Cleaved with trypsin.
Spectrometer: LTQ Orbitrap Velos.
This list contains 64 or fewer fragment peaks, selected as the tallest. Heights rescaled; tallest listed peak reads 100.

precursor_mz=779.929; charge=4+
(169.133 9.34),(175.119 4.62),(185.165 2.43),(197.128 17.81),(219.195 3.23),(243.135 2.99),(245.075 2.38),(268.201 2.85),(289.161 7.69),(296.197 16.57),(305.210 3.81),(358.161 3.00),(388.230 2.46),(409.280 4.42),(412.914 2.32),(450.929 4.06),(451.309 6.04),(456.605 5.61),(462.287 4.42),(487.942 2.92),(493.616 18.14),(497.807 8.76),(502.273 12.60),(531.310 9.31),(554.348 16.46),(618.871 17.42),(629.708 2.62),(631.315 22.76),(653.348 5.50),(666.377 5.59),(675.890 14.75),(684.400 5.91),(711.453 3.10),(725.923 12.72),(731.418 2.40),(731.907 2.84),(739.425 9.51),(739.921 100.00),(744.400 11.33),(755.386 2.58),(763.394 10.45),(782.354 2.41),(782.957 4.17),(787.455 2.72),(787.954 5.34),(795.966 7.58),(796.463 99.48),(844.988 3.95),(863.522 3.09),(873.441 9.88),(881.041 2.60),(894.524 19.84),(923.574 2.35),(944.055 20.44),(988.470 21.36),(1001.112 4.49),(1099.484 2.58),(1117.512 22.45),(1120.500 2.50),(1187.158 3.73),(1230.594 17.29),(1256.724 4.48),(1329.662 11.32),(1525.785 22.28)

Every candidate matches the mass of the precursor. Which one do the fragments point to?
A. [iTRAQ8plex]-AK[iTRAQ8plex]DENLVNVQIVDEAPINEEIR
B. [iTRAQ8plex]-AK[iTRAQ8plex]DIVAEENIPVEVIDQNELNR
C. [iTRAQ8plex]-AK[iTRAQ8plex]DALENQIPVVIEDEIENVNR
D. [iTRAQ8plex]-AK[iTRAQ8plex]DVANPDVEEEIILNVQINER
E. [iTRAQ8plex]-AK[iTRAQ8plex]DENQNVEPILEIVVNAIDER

C.

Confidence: 0.99
Fragment assignments: 175.119 = y1; 289.161 = y2; 388.230 = y3; 502.273 = y4; 631.315 = y5; 744.400 = y6; 873.441 = y7; 988.470 = y8; 1117.512 = y9; 1230.594 = y10; 1329.662 = y11; 1525.785 = y13; 763.394 = y13++; 923.574 = b3; 462.287 = b3++; 497.807 = b4++; 554.348 = b5++; 618.871 = b6++; 675.890 = b7++; 739.921 = b8++; 796.463 = b9++; 844.988 = b10++; 894.524 = b11++; 944.055 = b12++; 1187.158 = b16++; 1099.484 = y9-H2O; 731.418 = b8-NH3++; 787.455 = b9-H2O++; 787.954 = b9-NH3++; 169.133 = int(PV-CO); 197.128 = int(PV); 243.135 = int(LE); 245.075 = int(ED); 296.197 = int(PVV); 358.161 = int(IED); 409.280 = int(IPVV); 653.348 = int(PVVIED); 305.210 = intact tag